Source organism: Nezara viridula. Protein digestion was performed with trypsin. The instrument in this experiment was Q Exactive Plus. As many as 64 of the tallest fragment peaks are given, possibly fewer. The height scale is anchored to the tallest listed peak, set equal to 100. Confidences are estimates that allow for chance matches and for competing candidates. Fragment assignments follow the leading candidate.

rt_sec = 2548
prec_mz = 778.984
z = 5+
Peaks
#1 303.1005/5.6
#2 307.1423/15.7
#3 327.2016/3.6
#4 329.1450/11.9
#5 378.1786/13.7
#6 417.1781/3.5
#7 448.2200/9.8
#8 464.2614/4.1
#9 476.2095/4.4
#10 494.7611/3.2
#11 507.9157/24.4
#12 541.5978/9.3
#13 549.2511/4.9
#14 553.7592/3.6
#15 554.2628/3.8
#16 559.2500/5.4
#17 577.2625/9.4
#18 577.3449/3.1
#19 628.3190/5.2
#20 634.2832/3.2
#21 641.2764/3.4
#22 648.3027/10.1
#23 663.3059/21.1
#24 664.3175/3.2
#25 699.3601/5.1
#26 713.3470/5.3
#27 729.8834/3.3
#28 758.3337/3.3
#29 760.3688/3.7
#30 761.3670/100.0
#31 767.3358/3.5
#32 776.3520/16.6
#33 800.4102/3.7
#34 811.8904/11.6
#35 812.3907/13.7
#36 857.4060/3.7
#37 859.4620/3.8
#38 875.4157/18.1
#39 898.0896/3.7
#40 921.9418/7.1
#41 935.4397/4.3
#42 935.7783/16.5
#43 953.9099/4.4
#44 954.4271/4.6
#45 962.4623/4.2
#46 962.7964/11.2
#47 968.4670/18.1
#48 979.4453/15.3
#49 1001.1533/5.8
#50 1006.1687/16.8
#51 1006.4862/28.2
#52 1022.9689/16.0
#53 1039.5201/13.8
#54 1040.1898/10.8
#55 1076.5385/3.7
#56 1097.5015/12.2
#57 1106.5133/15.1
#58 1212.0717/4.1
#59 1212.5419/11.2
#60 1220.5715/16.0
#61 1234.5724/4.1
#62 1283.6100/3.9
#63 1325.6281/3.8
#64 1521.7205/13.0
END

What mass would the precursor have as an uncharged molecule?
3889.884 Da, found by subtracting 1.00728 from the m/z and multiplying the difference by 5.

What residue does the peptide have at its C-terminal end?
Lysine (K)

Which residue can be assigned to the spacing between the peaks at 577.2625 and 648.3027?
Between the peaks lies a gap of 71.0402, matching alanine (A), for which the residue mass is 71.0371.

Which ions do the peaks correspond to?
y2 (307.1423), y3 (378.1786), y5 (628.3190), y6 (699.3601), y7 (800.4102), y9 (1097.5015), y9^2+ (549.2511), y10 (1212.5419), y11 (1325.6281), y11^2+ (663.3059), y13 (1521.7205), y13^2+ (761.3670), y13^3+ (507.9157), y14^2+ (811.8904), y14^3+ (541.5978), y16^2+ (921.9418), y17^2+ (979.4453), y18^2+ (1022.9689), y22^2+ (1220.5715), y25^3+ (935.4397), y26^3+ (968.4670), y27^3+ (1006.1687), b4 (329.1450), b5 (476.2095), b6 (577.2625), b7 (648.3027), b8 (776.3520), b9 (875.4157), y22-NH3^2+ (1212.0717), b6-H2O (559.2500), b8-H2O (758.3337), b9-H2O (857.4060), a5 (448.2200), VLN internal (327.2016), VLNH internal (464.2614), y14^2+ 13C (812.3907)

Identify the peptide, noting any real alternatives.
* AAADFTAQVIVLNHPGQISN(deam)GYTPVLDC(cam)HTAHIAC(cam)K, almost certain

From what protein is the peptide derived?
Elongation factor 1-alpha (NEZAVI_LOCUS14427, A0A9P0HRN9), residues 336 to 371.